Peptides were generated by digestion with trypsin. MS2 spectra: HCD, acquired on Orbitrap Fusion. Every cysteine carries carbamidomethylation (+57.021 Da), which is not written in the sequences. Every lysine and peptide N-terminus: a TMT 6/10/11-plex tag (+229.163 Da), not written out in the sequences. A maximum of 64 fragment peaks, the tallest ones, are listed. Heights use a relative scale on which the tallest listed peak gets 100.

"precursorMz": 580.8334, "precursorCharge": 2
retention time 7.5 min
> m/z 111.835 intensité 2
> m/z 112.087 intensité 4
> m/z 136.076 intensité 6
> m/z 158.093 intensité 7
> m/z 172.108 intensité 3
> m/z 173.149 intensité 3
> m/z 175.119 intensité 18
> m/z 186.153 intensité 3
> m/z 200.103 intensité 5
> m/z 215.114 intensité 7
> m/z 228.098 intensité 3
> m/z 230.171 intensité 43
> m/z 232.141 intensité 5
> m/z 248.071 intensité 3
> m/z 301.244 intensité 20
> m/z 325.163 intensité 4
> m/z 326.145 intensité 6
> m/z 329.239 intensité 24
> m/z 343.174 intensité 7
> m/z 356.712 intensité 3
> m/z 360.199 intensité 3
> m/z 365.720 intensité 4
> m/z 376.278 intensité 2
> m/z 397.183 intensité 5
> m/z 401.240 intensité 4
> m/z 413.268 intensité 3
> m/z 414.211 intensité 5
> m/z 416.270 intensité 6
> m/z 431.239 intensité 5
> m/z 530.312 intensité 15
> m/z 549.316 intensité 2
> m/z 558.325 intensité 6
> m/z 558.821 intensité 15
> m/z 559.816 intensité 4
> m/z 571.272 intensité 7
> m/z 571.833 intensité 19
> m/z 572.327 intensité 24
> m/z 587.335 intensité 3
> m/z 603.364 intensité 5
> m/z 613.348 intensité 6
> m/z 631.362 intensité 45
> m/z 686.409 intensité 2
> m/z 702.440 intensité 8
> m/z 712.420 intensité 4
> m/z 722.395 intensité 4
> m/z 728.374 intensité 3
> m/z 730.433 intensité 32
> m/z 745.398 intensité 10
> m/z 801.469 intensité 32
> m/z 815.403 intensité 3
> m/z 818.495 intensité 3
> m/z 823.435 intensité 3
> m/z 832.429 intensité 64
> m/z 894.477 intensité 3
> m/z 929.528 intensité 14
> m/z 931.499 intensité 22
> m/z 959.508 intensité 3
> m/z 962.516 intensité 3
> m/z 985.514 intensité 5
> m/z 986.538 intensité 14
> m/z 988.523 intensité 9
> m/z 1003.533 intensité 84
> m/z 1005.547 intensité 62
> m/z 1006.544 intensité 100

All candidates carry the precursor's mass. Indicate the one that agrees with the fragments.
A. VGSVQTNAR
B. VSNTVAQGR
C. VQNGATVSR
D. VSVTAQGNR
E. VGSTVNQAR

B

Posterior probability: 0.99
Fragment assignments:
832.429 → y8+
631.362 → b4+
230.171 → cleaved tag
730.433 → b5+
801.469 → b6+
329.239 → b1+
301.244 → a1+
571.833 → p-H2O++
175.119 → y1+
530.312 → b3+
929.528 → b7+
745.398 → y7+
702.440 → a5+
158.093 → y1-NH3+
343.174 → y3-NH3+
215.114 → y2-NH3+
613.348 → b4-H2O+
416.270 → b2+
431.239 → y4+
414.211 → y4-NH3+
603.364 → a4+
200.103 → int(AQ)
232.141 → y2+
712.420 → b5-H2O+
112.087 → R-NH3 immonium
728.374 → y7-NH3+
172.108 → int(AQ-CO)
360.199 → y3+
815.403 → y8-NH3+